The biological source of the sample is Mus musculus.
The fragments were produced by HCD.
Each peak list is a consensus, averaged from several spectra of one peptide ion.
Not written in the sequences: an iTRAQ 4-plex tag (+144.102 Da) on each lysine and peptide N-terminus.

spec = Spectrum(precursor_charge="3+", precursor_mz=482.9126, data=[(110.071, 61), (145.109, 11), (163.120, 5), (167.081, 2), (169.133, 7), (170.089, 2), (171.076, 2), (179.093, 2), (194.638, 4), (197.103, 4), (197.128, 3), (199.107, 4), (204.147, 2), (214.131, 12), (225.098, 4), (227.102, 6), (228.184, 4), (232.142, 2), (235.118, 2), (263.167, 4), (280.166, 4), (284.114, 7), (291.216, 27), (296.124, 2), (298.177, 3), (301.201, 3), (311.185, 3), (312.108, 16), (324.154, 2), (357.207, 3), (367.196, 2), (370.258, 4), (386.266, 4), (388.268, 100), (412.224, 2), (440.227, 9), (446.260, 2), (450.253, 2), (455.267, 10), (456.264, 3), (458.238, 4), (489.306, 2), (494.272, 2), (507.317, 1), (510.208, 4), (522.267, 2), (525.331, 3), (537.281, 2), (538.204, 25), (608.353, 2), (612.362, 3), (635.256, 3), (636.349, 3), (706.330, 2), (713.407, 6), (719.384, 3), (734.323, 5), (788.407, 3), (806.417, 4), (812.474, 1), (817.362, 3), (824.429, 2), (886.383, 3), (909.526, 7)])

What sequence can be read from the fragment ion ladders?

The precursor appears at m/z 482.9126 with charge 3+; its neutral mass is 1445.716 Da.

y series, read from the C-terminus, beginning at water plus a proton (19.018):
y1 291.216: +272.198 = K(+144.10)
y2 388.268: +97.052 = P
y3 525.331: +137.063 = H
y4 612.362: +87.031 = S
y5 713.407: +101.045 = T
y6 812.474: +99.067 = V
y7 909.526: +97.052 = P
Taking the last y ion from MH+ leaves 537.20 = a gap, not read here

b series | from N-terminus | start H+ (1.007):
b1 312.108: +311.101 = S(+79.97) with the terminal +144.10
b3 538.204: +226.096 = maybe E + P; order not shown
b4 635.256: +97.052 = P
b5 734.323: +99.067 = V

Reading, N- to C-terminus: S[Phospho](226.096 Da)PVTSHPK (unresolved stretches are given as masses).

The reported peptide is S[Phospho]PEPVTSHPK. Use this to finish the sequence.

PE weighs 226.095, for the gap of 226.096.
Total: 1445.716 Da calculated, 1445.716 Da from the precursor.

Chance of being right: 0.99
Marked peaks: 110.071 is immonium H; 145.109 is intact tag; 169.133 is int PV-CO; 194.638 is y2 2+; 197.103 is int SH-CO; 197.128 is int PV; 199.107 is int PE-CO; 225.098 is int SH; 227.102 is int PE; 235.118 is int HP; 263.167 is y3 2+; 280.166 is int PVT-H2O; 284.114 is a1; 291.216 is y1; 298.177 is int PVT; 311.185 is b2-H3PO4; 312.108 is b1; 324.154 is int PEP; 357.207 is y5 2+; 370.258 is y2-H2O; 388.268 is y2; 440.227 is b3-H3PO4; 446.260 is y7-H2O 2+; 450.253 is parent-H3PO4 3+; 455.267 is y7 2+; 507.317 is y3-H2O; 510.208 is a3; 522.267 is int PVTSH; 525.331 is y3; 537.281 is b4-H3PO4; 538.204 is b3; 612.362 is y4; 635.256 is b4; 636.349 is b5-H3PO4; 706.330 is a5; 713.407 is y5; 734.323 is b5; 812.474 is y6; 817.362 is b6-H2O; 824.429 is b7-H3PO4; 909.526 is y7